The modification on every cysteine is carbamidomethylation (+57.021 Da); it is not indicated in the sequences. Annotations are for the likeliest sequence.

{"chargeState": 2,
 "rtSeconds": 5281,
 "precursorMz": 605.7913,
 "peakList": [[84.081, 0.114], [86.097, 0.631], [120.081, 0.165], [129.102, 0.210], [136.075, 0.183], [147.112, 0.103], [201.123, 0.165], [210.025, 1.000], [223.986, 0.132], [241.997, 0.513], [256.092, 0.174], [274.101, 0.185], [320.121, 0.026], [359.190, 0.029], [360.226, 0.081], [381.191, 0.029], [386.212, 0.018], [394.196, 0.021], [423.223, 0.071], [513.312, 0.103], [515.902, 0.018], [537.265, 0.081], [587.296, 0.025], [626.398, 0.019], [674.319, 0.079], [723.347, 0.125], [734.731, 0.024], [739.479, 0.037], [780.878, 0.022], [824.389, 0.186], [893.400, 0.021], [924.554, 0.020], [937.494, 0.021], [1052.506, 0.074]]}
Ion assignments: 147.112 -> y1 +K | 423.223 -> y3 +FE | 537.265 -> y4 +N | 723.347 -> y5 +W | 824.389 -> y6 +T | 937.494 -> y7 +I | 1052.506 -> y8 +D | 274.101 -> b3 +ASD | 674.319 -> b6 +ITW | 129.102 -> y1-18 | 256.092 -> b3-18 | 84.081 -> imm(K-17) | 86.097 -> imm(L/I) | 120.081 -> imm(F)
Best candidate: ASDITWNFEK
Posterior probability: 99%
Monoisotopic mass: 1209.5666 Da; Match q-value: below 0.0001; Taxon: Caenorhabditis elegans; Neutral mass: 1209.568 Da

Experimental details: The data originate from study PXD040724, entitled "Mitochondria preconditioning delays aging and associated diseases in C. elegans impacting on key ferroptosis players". Sample origin: Caenorhabditis elegans. Experimental condition: material: whole worms; extract: tryptic digest of worm lysate. The proteins underwent trypsin digestion. Spectrometer: Q Exactive.